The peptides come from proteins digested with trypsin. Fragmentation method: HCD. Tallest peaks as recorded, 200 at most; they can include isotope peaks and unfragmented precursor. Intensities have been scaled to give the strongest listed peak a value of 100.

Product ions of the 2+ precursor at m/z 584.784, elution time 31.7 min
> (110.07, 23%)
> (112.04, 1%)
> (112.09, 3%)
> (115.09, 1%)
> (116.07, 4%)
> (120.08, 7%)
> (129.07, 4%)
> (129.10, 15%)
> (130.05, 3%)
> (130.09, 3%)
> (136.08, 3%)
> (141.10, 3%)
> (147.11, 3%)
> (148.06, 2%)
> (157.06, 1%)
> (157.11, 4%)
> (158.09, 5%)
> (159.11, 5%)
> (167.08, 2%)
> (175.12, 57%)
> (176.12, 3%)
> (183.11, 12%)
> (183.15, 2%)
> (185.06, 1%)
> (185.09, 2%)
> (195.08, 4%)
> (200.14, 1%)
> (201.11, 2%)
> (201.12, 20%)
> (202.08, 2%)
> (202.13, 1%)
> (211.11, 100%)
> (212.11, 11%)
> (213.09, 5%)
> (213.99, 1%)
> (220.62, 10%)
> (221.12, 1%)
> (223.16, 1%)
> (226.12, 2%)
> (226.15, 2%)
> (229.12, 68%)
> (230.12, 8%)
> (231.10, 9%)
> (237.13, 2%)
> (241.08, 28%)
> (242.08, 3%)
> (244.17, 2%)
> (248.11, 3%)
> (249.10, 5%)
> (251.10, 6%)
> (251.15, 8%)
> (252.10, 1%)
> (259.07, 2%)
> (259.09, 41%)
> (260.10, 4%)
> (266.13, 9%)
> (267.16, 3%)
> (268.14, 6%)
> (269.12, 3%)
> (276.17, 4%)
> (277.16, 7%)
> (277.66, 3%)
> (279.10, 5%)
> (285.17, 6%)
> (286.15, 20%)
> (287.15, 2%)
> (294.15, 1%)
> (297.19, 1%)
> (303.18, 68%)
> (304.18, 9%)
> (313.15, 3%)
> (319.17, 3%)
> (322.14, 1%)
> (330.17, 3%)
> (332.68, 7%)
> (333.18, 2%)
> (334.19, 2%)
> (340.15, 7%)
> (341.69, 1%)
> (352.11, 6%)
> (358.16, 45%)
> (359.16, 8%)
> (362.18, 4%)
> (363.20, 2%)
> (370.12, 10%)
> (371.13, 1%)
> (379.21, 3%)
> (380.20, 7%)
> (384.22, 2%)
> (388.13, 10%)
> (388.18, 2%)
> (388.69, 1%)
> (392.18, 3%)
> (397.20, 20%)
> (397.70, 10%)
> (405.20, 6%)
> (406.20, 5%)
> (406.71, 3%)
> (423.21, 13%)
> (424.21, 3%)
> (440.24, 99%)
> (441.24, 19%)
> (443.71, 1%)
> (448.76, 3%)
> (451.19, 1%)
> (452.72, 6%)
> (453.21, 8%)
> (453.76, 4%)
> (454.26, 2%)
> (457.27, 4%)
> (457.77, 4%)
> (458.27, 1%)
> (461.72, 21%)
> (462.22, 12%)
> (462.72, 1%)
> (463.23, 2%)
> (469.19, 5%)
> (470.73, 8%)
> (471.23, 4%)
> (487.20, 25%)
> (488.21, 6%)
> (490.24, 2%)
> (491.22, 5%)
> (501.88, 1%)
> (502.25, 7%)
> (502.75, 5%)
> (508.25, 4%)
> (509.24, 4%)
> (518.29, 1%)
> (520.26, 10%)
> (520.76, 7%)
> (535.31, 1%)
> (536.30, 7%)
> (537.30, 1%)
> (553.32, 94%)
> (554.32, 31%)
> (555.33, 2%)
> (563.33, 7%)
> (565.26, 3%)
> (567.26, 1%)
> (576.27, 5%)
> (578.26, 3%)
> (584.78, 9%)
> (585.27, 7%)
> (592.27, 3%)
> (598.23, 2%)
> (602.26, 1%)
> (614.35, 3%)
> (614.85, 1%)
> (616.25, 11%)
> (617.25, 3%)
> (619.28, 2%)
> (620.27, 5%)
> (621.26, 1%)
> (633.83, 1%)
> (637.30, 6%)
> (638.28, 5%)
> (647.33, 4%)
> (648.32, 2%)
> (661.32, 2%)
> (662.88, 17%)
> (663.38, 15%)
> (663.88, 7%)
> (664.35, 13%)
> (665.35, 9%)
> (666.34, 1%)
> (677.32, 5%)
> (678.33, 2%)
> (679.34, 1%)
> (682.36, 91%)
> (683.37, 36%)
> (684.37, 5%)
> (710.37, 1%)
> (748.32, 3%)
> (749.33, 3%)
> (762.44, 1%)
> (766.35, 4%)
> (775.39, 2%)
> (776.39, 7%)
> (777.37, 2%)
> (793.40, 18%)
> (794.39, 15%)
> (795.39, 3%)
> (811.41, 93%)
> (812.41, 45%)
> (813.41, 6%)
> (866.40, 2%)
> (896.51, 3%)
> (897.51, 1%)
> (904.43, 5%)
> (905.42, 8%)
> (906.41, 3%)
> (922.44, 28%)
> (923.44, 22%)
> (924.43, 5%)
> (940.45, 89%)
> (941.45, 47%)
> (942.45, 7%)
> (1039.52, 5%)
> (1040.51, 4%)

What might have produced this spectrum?
[Acetyl]-SVEEELHQR
Estimated confidence: secure

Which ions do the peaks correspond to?
imm(H) 110.07 | imm(R-NH3) 112.09 | b(1) 130.05 | y(1)-H2O 157.11 | y(1)-NH3 158.09 | y(1) 175.12 | y(1) iso1 176.12 | a(2) 201.12 | a(2) iso1 202.13 | b(2)-H2O 211.11 | b(2)-H2O iso1 212.11 | internal LH-CO 223.16 | b(2) 229.12 | b(2) iso1 230.12 | internal EE-CO 231.10 | internal EE-H2O 241.08 | internal EE-H2O iso1 242.08 | internal LH 251.15 | internal EE 259.09 | internal EE iso1 260.10 | internal HQ 266.13 | y(4)²⁺ 277.16 | y(4)²⁺ iso1 277.66 | y(2)-H2O 285.17 | y(2)-NH3 286.15 | y(2)-NH3 iso1 287.15 | y(2) 303.18 | y(2) iso1 304.18 | a(3) 330.17 | y(5)-H2O²⁺ 332.68 | y(5)-H2O²⁺ iso1 333.18 | b(3)-H2O 340.15 | y(5)²⁺ 341.69 | b(3) 358.16 | b(3) iso1 359.16 | internal EEE-H2O 370.12 | internal EEE-H2O iso1 371.13 | internal LHQ 379.21 | internal EEE 388.13 | y(6)-H2O²⁺ 397.20 | y(6)-H2O²⁺ iso1 397.70 | y(3)-NH3 423.21 | y(3)-NH3 iso1 424.21 | y(3) 440.24 | y(3) iso1 441.24 | y(7)-H2O²⁺ 461.72 | y(7)-H2O²⁺ iso1 462.22 | y(7)-H2O²⁺ iso2 462.72 | b(4)-H2O 469.19 | y(7)²⁺ 470.73 | y(7)²⁺ iso1 471.23 | b(4) 487.20 | b(4) iso1 488.21 | internal ELHQ 508.25 | internal EELH 509.24 | y(8)²⁺ 520.26 | y(8)²⁺ iso1 520.76 | y(4)-H2O 535.31 | y(4)-NH3 536.30 | y(4)-NH3 iso1 537.30 | y(4) 553.32 | y(4) iso1 554.32 | y(4) iso2 555.33 | prec-NH3²⁺ 576.27 | prec²⁺ 584.78 | b(5)-H2O 598.23 | b(5) 616.25 | b(5) iso1 617.25 | y(5)-H2O 664.35 | y(5) 682.36 | y(5) iso1 683.37 | y(5) iso2 684.37 | y(6)-H2O 793.40 | y(6) 811.41 | y(6) iso1 812.41 | y(6) iso2 813.41 | b(7) 866.40 | y(7)-H2O 922.44 | y(7)-H2O iso1 923.44 | y(7) 940.45 | y(7) iso1 941.45 | y(7) iso2 942.45 | y(8) 1039.52

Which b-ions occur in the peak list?
b1, b2, b3, b4, b5 and b7.

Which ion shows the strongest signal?
Ion: b(2)-H2O. m/z: 211.11. Corresponds to the first 2 residues (SV), charge 1+ after loss of water.

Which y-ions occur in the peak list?
y1, y2, y3, y4, y5, y6, y7 and y8.

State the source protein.
Mitogen-activated protein kinase kinase kinase kinase 3 (MAP4K3, Q8IVH8), residues 398 to 406.